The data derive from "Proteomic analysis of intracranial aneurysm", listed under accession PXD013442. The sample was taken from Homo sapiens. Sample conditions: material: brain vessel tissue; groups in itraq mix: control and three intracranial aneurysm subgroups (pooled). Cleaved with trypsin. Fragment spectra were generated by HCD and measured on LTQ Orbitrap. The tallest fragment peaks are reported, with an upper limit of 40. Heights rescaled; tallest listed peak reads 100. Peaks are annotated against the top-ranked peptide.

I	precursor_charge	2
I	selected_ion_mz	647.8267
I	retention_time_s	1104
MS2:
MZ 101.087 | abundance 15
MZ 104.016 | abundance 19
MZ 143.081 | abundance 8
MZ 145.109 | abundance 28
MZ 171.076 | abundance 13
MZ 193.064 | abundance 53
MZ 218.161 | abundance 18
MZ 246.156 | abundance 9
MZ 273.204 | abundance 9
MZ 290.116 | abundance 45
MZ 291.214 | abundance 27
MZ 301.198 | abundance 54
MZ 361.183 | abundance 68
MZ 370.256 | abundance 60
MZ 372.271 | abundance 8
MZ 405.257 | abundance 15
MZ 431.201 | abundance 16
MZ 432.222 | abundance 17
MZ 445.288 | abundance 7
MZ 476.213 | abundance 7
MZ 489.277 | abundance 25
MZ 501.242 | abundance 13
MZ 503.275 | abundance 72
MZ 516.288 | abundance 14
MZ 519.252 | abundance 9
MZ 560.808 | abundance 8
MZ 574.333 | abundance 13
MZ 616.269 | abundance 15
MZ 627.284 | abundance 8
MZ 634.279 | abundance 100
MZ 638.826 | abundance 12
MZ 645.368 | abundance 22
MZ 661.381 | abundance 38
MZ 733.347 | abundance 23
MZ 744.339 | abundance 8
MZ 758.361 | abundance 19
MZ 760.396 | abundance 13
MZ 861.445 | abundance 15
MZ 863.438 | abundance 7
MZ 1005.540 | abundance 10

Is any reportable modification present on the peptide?
Yes. Present: an iTRAQ 4-plex tag on the N-terminus, an iTRAQ 4-plex tag on K7 and propionamide on C9.

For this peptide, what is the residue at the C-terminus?
Cysteine [C].

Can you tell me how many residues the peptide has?
The peptide is 9 residues long.

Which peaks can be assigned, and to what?
145.109 = cleaved tag, 193.064 = y1, 218.161 = a1, 246.156 = b1, 290.116 = y2, 361.183 = b2, 370.256 = internal K(+144.10)P, 372.271 = internal VK(+144.10), 432.222 = b3, 501.242 = b4-H2O, 503.275 = b7++, 519.252 = b4, 574.333 = internal SDVK(+144.10), 616.269 = b5-H2O, 634.279 = b5, 638.826 = parent-H2O++, 661.381 = y4, 733.347 = b6, 863.438 = y6, 1005.540 = b7

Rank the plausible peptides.
(+144.10)-TDASDVK(+144.10)PC(+71.04) (prob. 90%)

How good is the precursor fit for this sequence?
By calculation the m/z is 647.8312, which means an error of -6.9 ppm.

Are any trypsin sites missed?
The peptide contains none.

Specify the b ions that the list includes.
b1, b2, b3, b4, b5, b6 and b7.

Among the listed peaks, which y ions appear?
y1, y2, y4 and y6.